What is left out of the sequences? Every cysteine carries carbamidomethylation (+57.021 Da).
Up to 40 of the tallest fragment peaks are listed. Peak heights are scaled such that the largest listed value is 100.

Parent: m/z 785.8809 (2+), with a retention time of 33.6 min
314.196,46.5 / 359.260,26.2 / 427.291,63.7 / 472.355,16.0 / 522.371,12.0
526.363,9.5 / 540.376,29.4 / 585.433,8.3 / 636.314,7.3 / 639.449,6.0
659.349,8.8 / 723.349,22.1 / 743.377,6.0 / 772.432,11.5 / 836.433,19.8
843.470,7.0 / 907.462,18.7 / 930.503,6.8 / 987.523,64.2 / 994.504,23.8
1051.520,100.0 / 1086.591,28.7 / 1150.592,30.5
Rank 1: DTGFVGSALSSNM[Oxidation]IR (high)
PTMs: oxidation on M13 | Precursor mass error: +1.0 ppm | Bond coverage: 7 of 14 | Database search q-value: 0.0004 | Neutral mass: 1569.747 Da
Marked peaks:
314.196,46.5 "?" / 359.260,26.2 "?" / 427.291,63.7 "?" / 472.355,16.0 "?" / 522.371,12.0 "?"
526.363,9.5 "?" / 540.376,29.4 "?" / 585.433,8.3 "?" / 636.314,7.3 "y5" / 639.449,6.0 "?"
659.349,8.8 "y6-64" / 723.349,22.1 "y6" / 743.377,6.0 "?" / 772.432,11.5 "y7-64" / 836.433,19.8 "y7"
843.470,7.0 "y8-64" / 907.462,18.7 "y8" / 930.503,6.8 "y9-64" / 987.523,64.2 "y10-64" / 994.504,23.8 "y9"
1051.520,100.0 "y10" / 1086.591,28.7 "y11-64" / 1150.592,30.5 "y11"

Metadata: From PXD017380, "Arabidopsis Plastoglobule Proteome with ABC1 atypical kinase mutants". Species: Arabidopsis thaliana. The sample was digested using trypsin. Measurements were performed with Q Exactive as the instrument.